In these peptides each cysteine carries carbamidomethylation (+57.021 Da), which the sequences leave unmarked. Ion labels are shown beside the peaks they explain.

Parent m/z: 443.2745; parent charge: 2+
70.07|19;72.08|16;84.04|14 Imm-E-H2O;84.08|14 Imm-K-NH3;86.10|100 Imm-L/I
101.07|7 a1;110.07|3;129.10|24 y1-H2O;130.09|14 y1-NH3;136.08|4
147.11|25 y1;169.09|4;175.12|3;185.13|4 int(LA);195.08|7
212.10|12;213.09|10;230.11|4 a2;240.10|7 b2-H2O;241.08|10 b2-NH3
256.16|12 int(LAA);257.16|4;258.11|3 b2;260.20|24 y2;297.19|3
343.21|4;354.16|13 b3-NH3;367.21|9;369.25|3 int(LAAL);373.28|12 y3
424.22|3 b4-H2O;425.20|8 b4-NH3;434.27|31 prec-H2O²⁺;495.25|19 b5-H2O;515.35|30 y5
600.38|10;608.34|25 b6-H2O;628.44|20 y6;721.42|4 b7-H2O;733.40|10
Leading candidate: QELAALLK
Conf.: confident, 99%
Modifications: none
Formula: C40H72N10O12
Calculated monoisotopic mass: 884.5331 Da
Mass error: +1.5 ppm
Matched intensity: 79%
Species: Amycolatopsis mediterranei

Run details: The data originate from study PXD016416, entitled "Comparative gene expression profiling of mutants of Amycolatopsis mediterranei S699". The biological source of the sample is Amycolatopsis mediterranei S699. Sample conditions: material: cells. Proteolytic enzyme: trypsin. Mass spectrometer: Q Exactive.